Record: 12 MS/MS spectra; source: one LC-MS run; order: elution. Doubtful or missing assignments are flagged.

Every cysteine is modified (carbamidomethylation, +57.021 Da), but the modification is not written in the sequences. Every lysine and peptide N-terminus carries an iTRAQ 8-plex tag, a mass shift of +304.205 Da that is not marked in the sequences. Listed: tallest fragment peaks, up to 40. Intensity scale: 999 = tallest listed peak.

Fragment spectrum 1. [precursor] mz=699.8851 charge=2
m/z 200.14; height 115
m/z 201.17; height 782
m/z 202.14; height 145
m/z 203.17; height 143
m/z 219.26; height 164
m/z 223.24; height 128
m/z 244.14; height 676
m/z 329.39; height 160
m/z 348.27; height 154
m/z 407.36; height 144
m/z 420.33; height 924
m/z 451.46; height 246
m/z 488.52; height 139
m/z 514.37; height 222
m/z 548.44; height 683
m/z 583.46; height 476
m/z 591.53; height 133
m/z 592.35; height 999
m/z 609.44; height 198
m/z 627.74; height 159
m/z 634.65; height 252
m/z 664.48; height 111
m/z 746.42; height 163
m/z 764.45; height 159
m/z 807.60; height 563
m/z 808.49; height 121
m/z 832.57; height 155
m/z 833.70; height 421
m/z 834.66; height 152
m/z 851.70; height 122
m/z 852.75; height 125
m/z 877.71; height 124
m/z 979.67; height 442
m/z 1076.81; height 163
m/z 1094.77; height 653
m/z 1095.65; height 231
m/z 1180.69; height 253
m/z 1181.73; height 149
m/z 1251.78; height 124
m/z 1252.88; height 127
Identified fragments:
451.46: y1+
548.44: y2+ or b2+
746.42: b4-H2O+ or y4-H2O+
764.45: b4+ or y4+
851.70: y5+
Peptide: QDSESPK (moderate); or DQSESPK (very low)
Two adjacent residues could be the other way round.
Precursor neutral mass: 1397.756 Da

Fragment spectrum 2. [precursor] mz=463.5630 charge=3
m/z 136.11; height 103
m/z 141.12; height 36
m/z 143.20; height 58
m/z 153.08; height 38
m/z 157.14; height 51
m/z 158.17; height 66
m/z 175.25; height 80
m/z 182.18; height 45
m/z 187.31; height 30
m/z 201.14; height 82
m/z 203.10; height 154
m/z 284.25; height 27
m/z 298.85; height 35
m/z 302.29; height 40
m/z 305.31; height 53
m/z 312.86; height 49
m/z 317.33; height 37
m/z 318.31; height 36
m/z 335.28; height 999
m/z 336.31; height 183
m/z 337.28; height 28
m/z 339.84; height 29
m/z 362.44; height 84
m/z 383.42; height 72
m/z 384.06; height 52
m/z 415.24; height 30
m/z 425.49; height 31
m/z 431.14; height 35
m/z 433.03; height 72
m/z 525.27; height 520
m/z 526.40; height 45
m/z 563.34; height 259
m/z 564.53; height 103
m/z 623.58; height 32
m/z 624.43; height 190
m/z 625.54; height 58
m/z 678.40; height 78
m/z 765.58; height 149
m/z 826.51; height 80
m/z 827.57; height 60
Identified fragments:
136.11: Imm-Y
158.17: y1-NH3+
175.25: y1+
317.33: y2-H2O+
335.28: y2+
339.84: y5++
362.44: b1+
383.42: y6++
433.03: y7++
525.27: b2+
526.40: b2+ isotope
563.34: y4+
564.53: y4+ isotope
624.43: b3+
625.54: b3+ isotope
678.40: y5+
765.58: y6+
826.51: b5+
Peptide: GYVSDIDCR (very high)
Precursor neutral mass: 1387.667 Da

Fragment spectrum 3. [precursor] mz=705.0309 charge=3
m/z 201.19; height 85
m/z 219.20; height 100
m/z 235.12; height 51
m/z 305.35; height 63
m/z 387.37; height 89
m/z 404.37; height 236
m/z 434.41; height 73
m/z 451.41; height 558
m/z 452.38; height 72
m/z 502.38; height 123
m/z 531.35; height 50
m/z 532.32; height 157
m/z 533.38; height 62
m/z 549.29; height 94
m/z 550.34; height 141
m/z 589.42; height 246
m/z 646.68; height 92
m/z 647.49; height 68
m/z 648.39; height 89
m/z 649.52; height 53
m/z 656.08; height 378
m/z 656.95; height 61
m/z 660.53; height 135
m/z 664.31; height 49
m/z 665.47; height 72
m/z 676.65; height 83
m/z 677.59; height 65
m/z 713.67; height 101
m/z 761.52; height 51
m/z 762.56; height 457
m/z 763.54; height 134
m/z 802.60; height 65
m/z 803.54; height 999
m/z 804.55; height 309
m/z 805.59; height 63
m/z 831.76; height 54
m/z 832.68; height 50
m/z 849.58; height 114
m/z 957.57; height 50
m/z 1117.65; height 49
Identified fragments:
404.37: b1+
434.41: y1-NH3+
451.41: y1+
452.38: y1+ isotope
532.32: b2+
533.38: b2+ isotope
550.34: y2+ or b8-H2O++
589.42: b3+
648.39: y3-NH3+
656.08: y9++
660.53: a4+
665.47: y3+
676.65: b10++
713.67: y10++
762.56: y4+
763.54: y4+ isotope
803.54: b5+
804.55: b5+ isotope
849.58: y5+
957.57: b7+
1117.65: b8+
Peptide: VQGVDPGCM[Oxidation]SPDVK (very high)
Precursor neutral mass: 2112.071 Da

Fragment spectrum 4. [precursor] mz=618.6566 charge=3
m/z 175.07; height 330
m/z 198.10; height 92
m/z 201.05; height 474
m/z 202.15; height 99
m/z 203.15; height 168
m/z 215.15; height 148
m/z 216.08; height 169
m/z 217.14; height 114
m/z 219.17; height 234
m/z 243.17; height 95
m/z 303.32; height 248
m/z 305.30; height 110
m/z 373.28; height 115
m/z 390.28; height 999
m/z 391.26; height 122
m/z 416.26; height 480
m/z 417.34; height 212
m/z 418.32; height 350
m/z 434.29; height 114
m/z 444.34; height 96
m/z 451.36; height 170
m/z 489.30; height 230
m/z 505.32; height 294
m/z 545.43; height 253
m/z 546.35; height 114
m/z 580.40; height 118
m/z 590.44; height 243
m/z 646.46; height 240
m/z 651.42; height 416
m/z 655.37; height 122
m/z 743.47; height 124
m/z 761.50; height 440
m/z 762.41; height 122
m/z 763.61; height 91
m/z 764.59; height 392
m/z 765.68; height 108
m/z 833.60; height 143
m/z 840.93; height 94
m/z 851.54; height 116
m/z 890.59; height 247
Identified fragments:
175.07: y1+
303.32: y2+
416.26: y3+
545.43: y4+
546.35: y4+ isotope
580.40: b2+
646.46: y5+
651.42: b3+
655.37: b9++
743.47: y6-H2O+
761.50: y6+
762.41: y6+ isotope
764.59: b4+
765.68: b4+ isotope
833.60: b5-H2O+
851.54: b5+
890.59: y7+
Peptide: QM[Oxidation]ALSLEDTELQR (very high)
Precursor neutral mass: 1852.948 Da

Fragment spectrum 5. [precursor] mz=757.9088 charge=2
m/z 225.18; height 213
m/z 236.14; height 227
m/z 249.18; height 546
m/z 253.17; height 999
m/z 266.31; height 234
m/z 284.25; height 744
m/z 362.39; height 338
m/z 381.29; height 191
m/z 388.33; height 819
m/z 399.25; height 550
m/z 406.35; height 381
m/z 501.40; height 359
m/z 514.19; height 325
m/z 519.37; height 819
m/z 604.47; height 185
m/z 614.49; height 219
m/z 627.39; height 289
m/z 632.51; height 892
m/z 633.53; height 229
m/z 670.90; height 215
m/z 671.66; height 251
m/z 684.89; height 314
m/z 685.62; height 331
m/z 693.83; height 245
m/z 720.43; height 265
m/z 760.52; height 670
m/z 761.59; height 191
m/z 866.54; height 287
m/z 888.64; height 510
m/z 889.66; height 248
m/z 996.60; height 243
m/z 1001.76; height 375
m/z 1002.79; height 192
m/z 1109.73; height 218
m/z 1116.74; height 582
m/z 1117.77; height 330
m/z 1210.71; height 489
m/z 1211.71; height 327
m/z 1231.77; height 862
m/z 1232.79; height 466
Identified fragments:
266.31: y2-H2O+
284.25: y2+
381.29: y3-H2O+
399.25: y3+
406.35: b1+
501.40: b2-H2O+
514.19: y4+
519.37: b2+
604.47: a3+
614.49: b3-H2O+
627.39: y5+
632.51: b3+
633.53: b3+ isotope
760.52: b4+
761.59: b4+ isotope
866.54: y7-NH3+
888.64: b5+
889.66: b5+ isotope
996.60: y8+
1001.76: b6+
1002.79: b6+ isotope
1109.73: y9+
1116.74: b7+
1117.77: b7+ isotope
1231.77: b8+
1232.79: b8+ isotope
Peptide: TLLQQLDDHQ (very high)
Precursor neutral mass: 1513.803 Da

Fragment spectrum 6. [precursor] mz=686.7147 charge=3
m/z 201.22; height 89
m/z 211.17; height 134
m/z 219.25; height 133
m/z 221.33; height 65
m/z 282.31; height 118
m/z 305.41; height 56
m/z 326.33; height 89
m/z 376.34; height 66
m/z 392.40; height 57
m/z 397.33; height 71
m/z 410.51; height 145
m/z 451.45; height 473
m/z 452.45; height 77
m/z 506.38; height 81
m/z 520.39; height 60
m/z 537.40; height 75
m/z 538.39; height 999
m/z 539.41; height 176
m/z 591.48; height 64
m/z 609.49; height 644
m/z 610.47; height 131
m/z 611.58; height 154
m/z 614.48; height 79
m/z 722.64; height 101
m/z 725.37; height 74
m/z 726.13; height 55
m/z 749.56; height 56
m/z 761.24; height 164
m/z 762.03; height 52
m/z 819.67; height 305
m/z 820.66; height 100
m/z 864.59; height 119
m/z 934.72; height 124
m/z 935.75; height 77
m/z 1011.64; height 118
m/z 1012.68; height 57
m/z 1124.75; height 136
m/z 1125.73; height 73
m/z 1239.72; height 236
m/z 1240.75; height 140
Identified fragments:
305.41: y3++
392.40: b1+
410.51: y5++
451.45: y1+
452.45: y1+ isotope
506.38: b6++
520.39: b2+
538.39: y2+
539.41: y2+ isotope
591.48: y3-H2O+
609.49: y3+
610.47: y3+ isotope
611.58: b8-H2O++
722.64: y4+
725.37: b10++
749.56: b4+
761.24: b11++ or y11-H2O++
819.67: y5+
820.66: y5+ isotope
864.59: b5+
934.72: y6+
935.75: y6+ isotope
1011.64: b6+
1012.68: b6+ isotope
1124.75: b7+
1125.73: b7+ isotope
1239.72: b8+
1240.75: b8+ isotope
Peptide: SQQTDFIDPLASK (very high)
Precursor neutral mass: 2057.122 Da

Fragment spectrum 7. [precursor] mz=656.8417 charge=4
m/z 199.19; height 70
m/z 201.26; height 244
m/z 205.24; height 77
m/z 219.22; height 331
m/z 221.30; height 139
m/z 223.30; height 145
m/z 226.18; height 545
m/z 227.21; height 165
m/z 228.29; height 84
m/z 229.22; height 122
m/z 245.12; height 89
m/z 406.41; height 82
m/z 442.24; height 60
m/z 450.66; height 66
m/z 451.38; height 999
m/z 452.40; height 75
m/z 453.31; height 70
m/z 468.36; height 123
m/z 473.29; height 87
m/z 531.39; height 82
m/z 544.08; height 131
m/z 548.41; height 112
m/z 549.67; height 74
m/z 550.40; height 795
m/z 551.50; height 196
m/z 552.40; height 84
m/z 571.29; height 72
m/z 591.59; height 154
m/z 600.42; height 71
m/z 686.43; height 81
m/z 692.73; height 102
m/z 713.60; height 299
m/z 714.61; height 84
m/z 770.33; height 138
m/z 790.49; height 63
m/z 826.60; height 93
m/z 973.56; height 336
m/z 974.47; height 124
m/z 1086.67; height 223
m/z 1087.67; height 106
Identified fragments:
226.18: y1++
451.38: y1+
452.40: y1+ isotope
468.36: b1+
544.08: b6++
550.40: y2+
551.50: y2+ isotope
591.59: y7++
713.60: y9++ or b9-H2O++
770.33: y10++
826.60: y11++ or b4+
973.56: b5+
974.47: b5+ isotope
1086.67: b6+
Peptide: YQDDFLLDESECRVVK (very high)
Precursor neutral mass: 2623.338 Da

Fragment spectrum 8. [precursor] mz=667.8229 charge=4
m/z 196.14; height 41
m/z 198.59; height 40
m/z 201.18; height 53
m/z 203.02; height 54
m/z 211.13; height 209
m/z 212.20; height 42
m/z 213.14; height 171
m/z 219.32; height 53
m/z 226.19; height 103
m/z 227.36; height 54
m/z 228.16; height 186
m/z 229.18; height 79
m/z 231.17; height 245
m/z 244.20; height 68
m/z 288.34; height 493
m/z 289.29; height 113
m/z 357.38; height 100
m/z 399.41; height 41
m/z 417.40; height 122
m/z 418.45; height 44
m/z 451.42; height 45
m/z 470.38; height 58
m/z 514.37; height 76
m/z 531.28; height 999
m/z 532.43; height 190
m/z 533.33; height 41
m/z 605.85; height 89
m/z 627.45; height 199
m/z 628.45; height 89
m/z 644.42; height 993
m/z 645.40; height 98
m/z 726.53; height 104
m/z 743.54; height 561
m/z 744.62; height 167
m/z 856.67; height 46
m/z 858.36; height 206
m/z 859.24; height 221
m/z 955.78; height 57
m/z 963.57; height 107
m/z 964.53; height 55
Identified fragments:
288.34: y2+
357.38: b3++
399.41: y3-H2O+
417.40: y3+
418.45: y3+ isotope
514.37: y4-NH3+
531.28: y4+
532.43: y4+ isotope
627.45: y5-NH3+
628.45: y5-NH3+ isotope
644.42: y5+
645.40: y5+ isotope
726.53: y6-NH3+
743.54: y6+
744.62: y6+ isotope
856.67: y7+
858.36: b11++
963.57: b13++
Peptide: NM[Oxidation]FHPM[Oxidation]DFEDDPLVLNEIR (high)
Precursor neutral mass: 2667.262 Da

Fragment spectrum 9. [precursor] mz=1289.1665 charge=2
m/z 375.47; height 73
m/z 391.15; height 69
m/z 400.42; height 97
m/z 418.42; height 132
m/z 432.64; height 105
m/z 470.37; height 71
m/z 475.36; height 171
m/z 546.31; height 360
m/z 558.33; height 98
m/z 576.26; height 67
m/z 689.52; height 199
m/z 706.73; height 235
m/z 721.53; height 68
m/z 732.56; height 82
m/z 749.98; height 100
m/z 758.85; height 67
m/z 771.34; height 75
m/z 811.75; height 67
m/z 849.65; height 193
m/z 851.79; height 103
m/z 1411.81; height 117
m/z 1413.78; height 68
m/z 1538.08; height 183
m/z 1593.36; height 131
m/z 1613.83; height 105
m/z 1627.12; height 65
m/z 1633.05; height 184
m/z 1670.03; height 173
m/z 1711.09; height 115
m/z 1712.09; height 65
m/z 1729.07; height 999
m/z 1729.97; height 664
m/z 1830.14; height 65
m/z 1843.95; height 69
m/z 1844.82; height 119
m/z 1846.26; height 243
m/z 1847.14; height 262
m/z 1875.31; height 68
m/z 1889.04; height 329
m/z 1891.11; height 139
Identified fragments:
400.42: y3-NH3+
418.42: b1+
546.31: y4+
558.33: b3-H2O+
576.26: b3+
689.52: b4+
706.73: y12++
732.56: y6+
849.65: b5+
1411.81: y12+
1613.83: y14-H2O+
1711.09: y15-H2O+
1729.07: y15+
1729.97: y15+ isotope
1846.26: b14+
1847.14: b14+ isotope
1889.04: y16+
Peptide: ITGLCPYGPQEILVADEQNR (high)
Precursor neutral mass: 2576.318 Da

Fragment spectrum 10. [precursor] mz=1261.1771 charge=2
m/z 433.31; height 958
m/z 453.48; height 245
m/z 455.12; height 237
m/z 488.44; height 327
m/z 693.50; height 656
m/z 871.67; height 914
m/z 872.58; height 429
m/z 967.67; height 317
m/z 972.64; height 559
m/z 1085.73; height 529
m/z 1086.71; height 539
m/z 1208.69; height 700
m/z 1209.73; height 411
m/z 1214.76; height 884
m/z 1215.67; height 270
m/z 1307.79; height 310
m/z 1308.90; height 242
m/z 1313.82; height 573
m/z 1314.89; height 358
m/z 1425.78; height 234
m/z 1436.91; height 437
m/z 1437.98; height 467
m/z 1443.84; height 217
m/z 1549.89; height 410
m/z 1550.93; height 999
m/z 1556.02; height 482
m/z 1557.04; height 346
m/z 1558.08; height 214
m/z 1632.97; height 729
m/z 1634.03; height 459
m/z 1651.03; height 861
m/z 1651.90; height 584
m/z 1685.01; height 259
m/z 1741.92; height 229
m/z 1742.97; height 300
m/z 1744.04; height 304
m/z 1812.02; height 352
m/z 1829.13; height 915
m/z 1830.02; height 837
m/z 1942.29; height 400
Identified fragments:
433.31: b1+
488.44: y4+
693.50: b3+
871.67: y8+
872.58: y8+ isotope
972.64: y9+
1085.73: y10+
1208.69: b8+
1209.73: b8+ isotope
1214.76: y11+
1215.67: y11+ isotope
1307.79: b9+
1308.90: b9+ isotope
1313.82: y12+
1314.89: y12+ isotope
1425.78: y13-NH3+
1436.91: b10+
1437.98: b10+ isotope
1549.89: b11+
1556.02: y14+
1557.04: y14+ isotope
1632.97: b12-H2O+
1634.03: b12-H2O+ isotope
1651.03: b12+
1651.90: b12+ isotope
1685.01: y15+
1741.92: y16+
1742.97: y16+ isotope
1829.13: y17+
1830.02: y17+ isotope
1942.29: y18+
Peptide: QFLSGELEVELTPQGTLAER (very high)
Precursor neutral mass: 2520.340 Da

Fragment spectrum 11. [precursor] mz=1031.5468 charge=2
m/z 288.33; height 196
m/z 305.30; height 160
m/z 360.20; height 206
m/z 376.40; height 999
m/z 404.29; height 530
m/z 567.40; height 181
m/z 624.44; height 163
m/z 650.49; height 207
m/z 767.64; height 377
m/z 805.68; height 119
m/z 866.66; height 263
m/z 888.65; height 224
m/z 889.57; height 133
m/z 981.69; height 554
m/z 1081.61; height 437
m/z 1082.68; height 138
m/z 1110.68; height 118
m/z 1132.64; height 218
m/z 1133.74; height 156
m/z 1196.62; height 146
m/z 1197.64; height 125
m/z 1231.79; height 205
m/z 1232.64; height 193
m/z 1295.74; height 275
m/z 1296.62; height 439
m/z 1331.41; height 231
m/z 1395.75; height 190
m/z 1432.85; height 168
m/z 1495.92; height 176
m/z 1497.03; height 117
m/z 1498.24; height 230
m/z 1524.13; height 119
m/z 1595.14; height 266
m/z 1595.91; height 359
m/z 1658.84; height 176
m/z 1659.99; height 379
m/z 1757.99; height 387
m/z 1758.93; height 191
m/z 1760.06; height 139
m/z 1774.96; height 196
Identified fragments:
288.33: y2+
376.40: a1+
404.29: b1+
567.40: b2+
650.49: b3-H2O+
767.64: b4+
805.68: y7+
866.66: b5+
981.69: b6+
1081.61: y9+
1082.68: y9+ isotope
1110.68: b7+
1196.62: y10+
1197.64: y10+ isotope
1295.74: y11+
1495.92: y13+
1497.03: y13+ isotope
1658.84: y14+
1774.96: b13+
Peptide: VYTVVDEM[Oxidation]FLAGEIR (very high)
Precursor neutral mass: 2061.079 Da

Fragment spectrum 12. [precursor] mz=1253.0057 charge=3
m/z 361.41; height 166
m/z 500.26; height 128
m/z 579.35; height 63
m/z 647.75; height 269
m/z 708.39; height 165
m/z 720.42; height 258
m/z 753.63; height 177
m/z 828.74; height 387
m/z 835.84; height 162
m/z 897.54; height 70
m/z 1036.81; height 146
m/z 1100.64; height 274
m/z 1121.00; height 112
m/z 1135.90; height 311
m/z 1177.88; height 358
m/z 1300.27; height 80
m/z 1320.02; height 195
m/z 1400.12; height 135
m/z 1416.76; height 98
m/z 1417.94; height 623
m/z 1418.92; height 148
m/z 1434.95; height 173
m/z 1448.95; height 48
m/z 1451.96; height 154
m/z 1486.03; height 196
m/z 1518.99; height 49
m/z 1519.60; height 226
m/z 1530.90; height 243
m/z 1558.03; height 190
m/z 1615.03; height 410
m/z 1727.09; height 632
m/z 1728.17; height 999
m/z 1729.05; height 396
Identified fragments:
579.35: y2+
753.63: y4+
1036.81: y7+
1135.90: y8+
1320.02: y10+
1486.03: b11+
1727.09: b14+
Peptide: VAM[Oxidation]NVYELSSAAGLPCEIDPALVVALSSQK (high)
Precursor neutral mass: 3755.995 Da

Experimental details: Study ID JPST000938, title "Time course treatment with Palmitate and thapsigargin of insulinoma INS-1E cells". In terms of species, the sample is from Rattus rattus. Recorded for this sample: material: INS-1E insulinoma cells; strain: INS-1E. Digestion was done with trypsin. MS instrument: LTQ Orbitrap Velos | fragmentation: CID. MS2 resolution: low (0.5 m/z tolerance).